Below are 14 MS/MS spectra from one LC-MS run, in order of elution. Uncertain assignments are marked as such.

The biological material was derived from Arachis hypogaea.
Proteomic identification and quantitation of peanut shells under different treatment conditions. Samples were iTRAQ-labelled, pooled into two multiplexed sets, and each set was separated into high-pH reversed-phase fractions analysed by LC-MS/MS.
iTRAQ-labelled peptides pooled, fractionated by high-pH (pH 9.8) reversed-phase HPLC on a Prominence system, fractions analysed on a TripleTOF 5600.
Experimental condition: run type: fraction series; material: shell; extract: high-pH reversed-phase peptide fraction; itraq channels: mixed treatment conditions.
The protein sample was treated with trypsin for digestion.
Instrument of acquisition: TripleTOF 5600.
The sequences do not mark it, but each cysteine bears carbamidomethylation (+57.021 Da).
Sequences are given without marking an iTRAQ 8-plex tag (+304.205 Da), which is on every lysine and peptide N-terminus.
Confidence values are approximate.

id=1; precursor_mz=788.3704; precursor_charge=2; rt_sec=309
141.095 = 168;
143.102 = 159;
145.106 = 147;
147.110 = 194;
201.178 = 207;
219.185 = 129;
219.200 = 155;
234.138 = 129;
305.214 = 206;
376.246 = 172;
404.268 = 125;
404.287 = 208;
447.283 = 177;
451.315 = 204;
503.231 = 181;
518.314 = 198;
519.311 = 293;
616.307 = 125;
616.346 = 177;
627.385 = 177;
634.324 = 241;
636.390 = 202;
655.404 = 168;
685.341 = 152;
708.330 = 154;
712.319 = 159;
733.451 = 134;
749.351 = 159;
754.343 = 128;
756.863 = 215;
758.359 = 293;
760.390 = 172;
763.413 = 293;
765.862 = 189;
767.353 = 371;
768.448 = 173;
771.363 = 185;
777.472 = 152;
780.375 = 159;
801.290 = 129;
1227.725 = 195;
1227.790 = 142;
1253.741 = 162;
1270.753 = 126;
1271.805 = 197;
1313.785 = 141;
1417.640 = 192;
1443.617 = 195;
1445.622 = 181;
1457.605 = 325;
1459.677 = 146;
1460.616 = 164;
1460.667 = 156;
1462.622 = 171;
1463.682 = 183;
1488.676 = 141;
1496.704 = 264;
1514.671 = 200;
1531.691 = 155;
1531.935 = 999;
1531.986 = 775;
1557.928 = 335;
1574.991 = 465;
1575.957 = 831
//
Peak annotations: none
Top hit: unknown

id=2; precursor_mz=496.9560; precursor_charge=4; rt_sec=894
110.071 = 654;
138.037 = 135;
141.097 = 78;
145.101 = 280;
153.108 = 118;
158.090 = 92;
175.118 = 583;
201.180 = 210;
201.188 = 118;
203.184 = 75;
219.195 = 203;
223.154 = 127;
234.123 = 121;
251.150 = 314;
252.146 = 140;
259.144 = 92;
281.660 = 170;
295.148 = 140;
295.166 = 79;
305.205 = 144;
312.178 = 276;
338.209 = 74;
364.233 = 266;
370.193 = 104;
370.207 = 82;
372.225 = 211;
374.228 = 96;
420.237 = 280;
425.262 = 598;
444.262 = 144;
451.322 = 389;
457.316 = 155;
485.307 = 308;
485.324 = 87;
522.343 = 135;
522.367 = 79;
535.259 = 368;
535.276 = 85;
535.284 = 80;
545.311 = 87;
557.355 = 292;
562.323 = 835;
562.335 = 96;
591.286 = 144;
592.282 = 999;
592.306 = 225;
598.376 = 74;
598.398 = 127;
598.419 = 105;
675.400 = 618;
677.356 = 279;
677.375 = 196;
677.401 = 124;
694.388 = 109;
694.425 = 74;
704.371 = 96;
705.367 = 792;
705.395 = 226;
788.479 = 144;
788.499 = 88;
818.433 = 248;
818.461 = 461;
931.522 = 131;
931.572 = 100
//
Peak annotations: none
Top hit: unassigned

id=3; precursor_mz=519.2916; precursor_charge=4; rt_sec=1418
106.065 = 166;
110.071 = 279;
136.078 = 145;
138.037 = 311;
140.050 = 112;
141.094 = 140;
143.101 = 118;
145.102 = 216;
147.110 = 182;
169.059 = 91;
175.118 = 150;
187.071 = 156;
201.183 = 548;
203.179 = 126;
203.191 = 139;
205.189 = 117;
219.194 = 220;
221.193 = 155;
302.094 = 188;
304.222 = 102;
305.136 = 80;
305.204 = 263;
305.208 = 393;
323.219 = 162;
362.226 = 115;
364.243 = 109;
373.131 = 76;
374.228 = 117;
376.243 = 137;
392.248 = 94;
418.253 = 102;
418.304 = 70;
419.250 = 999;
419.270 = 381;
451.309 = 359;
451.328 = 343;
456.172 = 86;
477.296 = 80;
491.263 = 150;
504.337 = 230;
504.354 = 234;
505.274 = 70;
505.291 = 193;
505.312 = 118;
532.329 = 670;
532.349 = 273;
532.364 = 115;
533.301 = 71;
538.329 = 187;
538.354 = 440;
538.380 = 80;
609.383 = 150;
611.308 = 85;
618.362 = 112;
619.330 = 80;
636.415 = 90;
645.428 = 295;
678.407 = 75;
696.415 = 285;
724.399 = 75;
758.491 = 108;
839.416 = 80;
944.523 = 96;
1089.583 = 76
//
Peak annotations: none
Top hit: unassigned

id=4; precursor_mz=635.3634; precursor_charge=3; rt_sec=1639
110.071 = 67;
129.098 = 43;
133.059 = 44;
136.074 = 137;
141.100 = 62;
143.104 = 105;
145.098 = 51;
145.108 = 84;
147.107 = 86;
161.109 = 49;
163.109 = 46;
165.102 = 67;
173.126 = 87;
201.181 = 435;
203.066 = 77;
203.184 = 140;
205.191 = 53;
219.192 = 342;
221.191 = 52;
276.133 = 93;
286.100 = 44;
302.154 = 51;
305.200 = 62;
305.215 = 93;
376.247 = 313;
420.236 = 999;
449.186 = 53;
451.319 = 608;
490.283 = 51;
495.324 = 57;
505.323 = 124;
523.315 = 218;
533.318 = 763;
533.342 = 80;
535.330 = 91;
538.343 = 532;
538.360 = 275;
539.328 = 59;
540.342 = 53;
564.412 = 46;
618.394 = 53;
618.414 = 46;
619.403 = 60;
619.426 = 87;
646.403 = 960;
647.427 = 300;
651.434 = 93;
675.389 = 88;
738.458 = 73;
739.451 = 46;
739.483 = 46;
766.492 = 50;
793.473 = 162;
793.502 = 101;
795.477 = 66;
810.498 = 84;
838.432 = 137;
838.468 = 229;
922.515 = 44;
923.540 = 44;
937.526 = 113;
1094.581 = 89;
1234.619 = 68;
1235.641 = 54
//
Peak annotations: 451.319 (y1+), 538.343 (y2+), 505.323 (b2+), 651.434 (y3+), 1235.641 (b8-H2O+), 618.414 (b3+)
Top hit: ISIM[Oxidation]SSQWLSK (weak, 45%)

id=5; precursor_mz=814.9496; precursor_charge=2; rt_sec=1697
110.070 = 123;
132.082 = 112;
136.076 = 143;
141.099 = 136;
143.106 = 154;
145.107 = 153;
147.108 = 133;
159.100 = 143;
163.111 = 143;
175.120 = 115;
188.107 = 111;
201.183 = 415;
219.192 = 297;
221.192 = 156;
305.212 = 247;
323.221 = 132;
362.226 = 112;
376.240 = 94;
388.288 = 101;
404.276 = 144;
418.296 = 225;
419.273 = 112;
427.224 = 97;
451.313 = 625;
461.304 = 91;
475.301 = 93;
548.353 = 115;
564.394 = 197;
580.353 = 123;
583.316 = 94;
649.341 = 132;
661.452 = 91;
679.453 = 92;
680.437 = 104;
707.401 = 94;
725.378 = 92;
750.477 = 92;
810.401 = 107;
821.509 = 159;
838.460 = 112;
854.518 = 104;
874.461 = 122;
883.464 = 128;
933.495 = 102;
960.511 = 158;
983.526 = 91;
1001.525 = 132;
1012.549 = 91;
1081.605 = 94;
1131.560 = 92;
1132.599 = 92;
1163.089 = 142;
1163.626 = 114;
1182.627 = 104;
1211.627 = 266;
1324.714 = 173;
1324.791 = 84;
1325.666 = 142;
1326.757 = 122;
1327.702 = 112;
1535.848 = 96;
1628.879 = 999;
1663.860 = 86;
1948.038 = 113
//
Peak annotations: none
Top hit: no reliable match

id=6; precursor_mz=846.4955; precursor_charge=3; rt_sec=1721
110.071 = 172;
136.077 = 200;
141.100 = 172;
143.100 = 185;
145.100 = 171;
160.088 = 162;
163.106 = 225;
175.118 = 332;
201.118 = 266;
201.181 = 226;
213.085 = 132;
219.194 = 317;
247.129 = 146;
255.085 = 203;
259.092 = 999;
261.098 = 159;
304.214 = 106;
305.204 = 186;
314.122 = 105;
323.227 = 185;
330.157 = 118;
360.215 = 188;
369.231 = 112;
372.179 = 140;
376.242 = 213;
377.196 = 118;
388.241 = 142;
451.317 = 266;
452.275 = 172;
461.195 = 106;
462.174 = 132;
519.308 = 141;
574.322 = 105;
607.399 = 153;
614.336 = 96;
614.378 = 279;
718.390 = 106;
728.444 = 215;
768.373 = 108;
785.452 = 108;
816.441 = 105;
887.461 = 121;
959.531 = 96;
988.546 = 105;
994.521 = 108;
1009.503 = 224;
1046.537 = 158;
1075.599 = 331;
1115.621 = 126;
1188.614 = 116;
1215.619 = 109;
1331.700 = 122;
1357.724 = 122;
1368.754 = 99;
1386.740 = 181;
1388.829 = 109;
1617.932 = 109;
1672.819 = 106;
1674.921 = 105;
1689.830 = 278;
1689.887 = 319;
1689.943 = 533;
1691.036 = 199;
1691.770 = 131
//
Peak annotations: none
Top hit: not identified

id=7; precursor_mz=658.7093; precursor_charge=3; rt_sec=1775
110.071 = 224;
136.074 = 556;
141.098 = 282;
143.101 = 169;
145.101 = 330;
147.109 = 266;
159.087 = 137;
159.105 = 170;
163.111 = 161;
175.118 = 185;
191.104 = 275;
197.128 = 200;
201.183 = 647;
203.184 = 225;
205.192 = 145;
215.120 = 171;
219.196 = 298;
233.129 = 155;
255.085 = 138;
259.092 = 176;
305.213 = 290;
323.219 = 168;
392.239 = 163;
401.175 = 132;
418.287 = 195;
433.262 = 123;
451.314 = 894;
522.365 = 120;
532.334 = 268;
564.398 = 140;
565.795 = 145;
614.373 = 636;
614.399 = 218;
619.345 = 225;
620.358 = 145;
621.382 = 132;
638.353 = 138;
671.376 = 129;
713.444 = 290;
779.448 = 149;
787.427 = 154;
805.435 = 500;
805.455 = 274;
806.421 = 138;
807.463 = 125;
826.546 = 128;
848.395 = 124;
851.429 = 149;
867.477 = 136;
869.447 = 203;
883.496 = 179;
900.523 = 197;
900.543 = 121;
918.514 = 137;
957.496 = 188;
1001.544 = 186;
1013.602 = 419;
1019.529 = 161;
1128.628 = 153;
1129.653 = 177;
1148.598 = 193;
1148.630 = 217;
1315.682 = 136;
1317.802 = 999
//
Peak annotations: 451.314 (y1+), 614.373 (y2+), 136.074 (immonium Y), 805.435 (b5+), 713.444 (y3+), 900.523 (b6-H2O+), 1148.598 (b8+), 1001.544 (b7-H2O+), 392.239 (b1+), 787.427 (b5-H2O+), 620.358 (b3+), 918.514 (b6+), 826.546 (y4+)
Top hit: SLDGQITEIVYK (strong, 90%)

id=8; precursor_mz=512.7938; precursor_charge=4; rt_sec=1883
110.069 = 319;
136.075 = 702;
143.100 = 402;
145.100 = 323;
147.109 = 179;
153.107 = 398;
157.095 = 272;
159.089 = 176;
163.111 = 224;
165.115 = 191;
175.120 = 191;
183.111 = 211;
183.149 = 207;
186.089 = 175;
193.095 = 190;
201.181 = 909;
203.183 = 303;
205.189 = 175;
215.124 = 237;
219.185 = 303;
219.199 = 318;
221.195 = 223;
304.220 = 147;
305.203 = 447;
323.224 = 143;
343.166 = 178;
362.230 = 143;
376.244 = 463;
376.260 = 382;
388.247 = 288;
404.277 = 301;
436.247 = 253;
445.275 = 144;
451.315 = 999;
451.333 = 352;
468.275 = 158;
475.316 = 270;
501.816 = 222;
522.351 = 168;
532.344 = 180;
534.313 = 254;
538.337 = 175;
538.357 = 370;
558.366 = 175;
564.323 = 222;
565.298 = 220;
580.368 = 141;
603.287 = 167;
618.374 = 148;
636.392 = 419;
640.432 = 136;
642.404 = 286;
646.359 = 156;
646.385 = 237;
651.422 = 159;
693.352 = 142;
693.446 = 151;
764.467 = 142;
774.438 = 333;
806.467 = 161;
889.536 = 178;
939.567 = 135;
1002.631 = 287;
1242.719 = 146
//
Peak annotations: 451.315 (y1+), 110.069 (immonium H), 436.247 (b1+), 564.323 (b2+), 693.446 (y3+), 1242.719 (y8+), 580.368 (y2+)
Top hit: MQLEVELHALEK (very weak, 25%)

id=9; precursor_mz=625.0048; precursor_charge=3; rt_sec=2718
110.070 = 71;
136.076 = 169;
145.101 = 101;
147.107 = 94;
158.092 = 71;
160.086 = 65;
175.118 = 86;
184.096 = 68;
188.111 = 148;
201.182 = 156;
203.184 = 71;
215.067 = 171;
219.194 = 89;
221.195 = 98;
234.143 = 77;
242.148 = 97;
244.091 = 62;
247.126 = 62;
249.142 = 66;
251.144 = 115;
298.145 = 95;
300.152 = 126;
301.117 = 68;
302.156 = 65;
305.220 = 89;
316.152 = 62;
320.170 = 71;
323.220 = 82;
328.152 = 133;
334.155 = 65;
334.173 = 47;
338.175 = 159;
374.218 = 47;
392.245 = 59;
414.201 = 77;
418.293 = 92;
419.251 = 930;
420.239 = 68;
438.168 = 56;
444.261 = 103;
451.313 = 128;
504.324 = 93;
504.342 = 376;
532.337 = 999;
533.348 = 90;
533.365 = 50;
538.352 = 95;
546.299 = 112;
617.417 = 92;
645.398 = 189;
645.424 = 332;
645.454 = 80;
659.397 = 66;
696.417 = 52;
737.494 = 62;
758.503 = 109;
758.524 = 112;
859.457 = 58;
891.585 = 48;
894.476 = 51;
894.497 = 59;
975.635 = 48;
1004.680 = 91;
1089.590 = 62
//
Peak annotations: none
Top hit: unassigned

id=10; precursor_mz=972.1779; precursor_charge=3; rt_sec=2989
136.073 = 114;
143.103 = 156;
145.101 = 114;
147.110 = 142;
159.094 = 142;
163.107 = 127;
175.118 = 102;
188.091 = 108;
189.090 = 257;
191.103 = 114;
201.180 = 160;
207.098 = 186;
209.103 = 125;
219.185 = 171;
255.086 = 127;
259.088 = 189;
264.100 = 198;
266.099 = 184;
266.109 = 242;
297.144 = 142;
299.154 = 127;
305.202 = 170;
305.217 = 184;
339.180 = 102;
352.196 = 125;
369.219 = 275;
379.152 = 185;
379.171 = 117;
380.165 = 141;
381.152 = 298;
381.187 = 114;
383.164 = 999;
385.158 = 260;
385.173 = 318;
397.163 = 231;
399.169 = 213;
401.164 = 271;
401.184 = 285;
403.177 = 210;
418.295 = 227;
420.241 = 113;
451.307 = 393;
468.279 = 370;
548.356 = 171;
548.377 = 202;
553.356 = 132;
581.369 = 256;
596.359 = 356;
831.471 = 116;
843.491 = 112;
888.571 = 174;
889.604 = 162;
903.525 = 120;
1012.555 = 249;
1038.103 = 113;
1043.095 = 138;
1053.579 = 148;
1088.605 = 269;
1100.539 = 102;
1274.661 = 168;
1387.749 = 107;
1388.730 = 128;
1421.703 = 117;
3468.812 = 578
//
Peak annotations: none
Top hit: unidentified

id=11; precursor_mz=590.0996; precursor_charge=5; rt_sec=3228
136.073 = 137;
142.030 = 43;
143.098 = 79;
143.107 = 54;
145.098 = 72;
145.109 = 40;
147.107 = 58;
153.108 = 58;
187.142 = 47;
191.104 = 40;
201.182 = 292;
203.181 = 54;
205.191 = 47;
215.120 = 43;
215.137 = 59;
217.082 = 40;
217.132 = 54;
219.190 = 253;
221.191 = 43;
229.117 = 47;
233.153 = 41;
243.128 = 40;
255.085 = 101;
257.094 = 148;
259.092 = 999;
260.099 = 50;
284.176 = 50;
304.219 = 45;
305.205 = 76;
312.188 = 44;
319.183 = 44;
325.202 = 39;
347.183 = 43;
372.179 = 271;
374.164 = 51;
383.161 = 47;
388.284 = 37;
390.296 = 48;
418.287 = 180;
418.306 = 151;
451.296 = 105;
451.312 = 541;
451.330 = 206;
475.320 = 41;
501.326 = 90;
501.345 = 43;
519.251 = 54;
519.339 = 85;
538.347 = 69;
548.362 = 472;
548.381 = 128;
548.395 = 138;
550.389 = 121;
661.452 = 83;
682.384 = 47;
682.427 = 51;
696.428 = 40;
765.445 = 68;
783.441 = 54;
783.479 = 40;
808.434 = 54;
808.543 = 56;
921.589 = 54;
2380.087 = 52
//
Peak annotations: none
Top hit: none found

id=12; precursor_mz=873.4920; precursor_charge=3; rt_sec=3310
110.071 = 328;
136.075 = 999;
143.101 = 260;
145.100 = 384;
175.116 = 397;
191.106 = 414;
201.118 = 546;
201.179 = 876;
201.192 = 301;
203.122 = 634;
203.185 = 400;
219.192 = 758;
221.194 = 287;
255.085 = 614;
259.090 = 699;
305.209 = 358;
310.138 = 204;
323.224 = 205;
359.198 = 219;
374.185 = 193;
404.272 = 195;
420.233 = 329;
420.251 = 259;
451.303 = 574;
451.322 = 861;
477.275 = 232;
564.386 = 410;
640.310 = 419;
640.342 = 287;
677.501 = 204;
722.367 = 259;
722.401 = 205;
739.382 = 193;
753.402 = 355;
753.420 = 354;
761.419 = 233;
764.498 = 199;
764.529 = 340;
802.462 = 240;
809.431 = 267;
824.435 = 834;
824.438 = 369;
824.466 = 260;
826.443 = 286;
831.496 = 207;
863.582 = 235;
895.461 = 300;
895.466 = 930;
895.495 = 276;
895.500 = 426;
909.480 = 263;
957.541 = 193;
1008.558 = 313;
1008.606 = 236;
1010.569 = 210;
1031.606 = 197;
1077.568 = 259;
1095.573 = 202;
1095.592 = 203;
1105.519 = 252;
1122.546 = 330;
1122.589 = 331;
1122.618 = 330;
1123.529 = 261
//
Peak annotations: none
Top hit: no reliable match

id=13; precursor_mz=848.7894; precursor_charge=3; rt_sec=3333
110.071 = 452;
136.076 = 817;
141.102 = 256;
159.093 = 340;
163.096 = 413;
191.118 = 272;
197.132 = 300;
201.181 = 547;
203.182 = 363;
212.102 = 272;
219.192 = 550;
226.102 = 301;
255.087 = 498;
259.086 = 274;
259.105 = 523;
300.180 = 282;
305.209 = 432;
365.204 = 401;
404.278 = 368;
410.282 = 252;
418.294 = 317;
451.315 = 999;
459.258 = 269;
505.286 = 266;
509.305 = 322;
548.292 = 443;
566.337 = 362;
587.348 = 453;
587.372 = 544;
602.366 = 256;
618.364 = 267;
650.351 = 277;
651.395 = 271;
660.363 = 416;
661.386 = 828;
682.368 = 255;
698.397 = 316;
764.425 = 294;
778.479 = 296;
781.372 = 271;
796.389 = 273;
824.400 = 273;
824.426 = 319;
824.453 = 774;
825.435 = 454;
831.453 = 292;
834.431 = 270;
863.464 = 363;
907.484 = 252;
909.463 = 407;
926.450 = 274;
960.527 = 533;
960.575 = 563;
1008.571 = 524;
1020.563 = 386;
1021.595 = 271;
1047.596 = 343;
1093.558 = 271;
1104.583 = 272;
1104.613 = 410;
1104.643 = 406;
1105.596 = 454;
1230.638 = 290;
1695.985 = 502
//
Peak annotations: 661.386 (b3+), 136.076 (immonium Y), 824.453 (b4+), 960.575 (y8+), 548.292 (b2+), 1104.613 (y10+), 1020.563 (b6+), 1047.596 (y9+), 764.425 (y6+)
Top hit: NELYPVVSSFGSPVLFSLER (strong, 85%)

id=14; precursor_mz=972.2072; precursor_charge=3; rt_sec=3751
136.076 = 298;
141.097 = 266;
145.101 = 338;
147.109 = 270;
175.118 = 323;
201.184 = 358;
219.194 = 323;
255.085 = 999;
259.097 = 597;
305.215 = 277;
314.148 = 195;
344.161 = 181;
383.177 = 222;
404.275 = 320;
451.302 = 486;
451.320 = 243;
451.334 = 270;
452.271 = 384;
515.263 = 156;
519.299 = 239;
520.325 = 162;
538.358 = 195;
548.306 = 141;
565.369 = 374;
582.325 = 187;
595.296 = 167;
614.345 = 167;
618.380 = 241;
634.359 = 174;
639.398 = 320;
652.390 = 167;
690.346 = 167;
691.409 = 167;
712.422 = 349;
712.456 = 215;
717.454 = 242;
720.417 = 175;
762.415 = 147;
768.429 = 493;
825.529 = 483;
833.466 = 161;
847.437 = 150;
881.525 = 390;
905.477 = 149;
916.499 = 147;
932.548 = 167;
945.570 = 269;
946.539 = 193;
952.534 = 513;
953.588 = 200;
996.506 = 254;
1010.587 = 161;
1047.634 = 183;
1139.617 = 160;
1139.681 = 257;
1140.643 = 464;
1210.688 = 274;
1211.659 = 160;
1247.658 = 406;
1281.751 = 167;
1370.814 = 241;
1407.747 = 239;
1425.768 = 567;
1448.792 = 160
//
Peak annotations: 1247.658 (b9+), 712.422 (y10++), 404.275 (b1+), 305.215 (cleaved tag), 945.570 (b6+), 451.320 (y1+), 717.454 (b4+), 618.380 (b3+), 519.299 (b2+)
Top hit: VDVVIDMGNPFLNLTVDGFLK (very weak, 35%)